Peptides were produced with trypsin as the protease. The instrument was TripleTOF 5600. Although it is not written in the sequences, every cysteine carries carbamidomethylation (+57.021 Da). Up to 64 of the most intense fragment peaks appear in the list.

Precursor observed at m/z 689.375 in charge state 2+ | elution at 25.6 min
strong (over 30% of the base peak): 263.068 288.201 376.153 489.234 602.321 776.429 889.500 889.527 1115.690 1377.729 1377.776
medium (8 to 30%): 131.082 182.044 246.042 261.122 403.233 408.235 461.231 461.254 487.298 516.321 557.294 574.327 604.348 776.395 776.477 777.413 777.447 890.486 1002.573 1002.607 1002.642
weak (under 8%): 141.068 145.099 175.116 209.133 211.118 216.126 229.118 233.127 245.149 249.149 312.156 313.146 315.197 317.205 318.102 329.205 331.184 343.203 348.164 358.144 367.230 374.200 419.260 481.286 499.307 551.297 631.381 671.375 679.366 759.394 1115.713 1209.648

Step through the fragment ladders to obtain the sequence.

With m/z 689.375 and charge 2+, the precursor has a neutral mass of 1376.735 Da.

Beginning at water plus a proton (19.018), read the y ions from the C-terminus:
y1 175.116: +156.098 = R
y2 288.201: +113.085 = L/I
y3 403.233: +115.032 = D
y4 516.321: +113.088 = L/I
y5 679.366: +163.045 = Y
y6 776.429: +97.063 = P
y7 889.527: +113.098 = L/I
y8 1002.607: +113.080 = L/I
y9 1115.690: +113.083 = L/I
From the last y ion to the intact peptide (MH+): 262.05 = a gap that fits D + M(+15.99) (order open)

The b ions, taken from the N-terminus, build up from a proton (1.007):
b2 263.068: +262.061 = a gap that fits D + M(+15.99) (order open)
b3 376.153: +113.085 = L/I
b4 489.234: +113.081 = L/I
b5 602.321: +113.087 = L/I

These singly charged ions give only part of the sequence: <262.061>LLLPYLDLR. I and L are not distinguished.

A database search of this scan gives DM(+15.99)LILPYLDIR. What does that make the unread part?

262.061 Da is DM(+15.99), whose residues add up to 262.062.
Calculated mass 1376.737 Da; observed 1376.735 Da.

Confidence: very strong, 99%
Annotated peaks:
y1: 175.116
int(LD): 229.118
int(PY-CO): 233.127
int(PY): 261.122
b2: 263.068
y2: 288.201
b3-CH4SO: 312.156
y5-H2O²⁺: 331.184
a3: 348.164
b3-H2O: 358.144
b3: 376.153
y3: 403.233
int(M(+15.99)LIL): 487.298
b4: 489.234
y4: 516.321
a5: 574.327
b5: 602.321
y5: 679.366
y6-NH3: 759.394
y6: 776.429
y7: 889.527
y8: 1002.607
y9: 1115.690